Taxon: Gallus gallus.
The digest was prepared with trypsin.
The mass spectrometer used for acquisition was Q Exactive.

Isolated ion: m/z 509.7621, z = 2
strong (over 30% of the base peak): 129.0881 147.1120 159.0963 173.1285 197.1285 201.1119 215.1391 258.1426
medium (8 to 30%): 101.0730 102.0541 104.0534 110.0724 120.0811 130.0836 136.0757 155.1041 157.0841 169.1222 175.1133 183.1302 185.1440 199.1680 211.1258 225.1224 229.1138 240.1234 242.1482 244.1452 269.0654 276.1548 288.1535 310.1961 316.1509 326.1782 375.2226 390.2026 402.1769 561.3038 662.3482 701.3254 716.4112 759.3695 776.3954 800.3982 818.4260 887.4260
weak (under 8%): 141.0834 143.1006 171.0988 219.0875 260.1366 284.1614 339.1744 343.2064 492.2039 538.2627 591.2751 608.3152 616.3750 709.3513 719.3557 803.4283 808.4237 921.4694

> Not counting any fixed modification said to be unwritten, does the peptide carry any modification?
No, there is none to report.

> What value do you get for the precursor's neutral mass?
Computed: 1017.510 Da. Method: (m/z − 1.00728) × 2.

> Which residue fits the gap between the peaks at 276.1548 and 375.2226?
The difference is 99.0678, which corresponds to valine (V), residue mass 99.0684.

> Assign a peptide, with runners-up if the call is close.
EINTWVEK, 99%

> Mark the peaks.
mz,ion
215.1391,a2+
147.1120,y1+
258.1426,y2-H2O+
276.1548,y2+
776.3954,y6+
375.2226,y3+
225.1224,b2-H2O+
561.3038,y4+
102.0541,a1+
662.3482,y5+
759.3695,y6-NH3+
402.1769,internal NTW

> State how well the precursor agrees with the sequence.
-3.4 ppm, based on a calculated m/z of 509.7638.

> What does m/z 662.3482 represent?
mz=662.3482; ion=y5+; description=the last 5 residues (TWVEK), charge 1+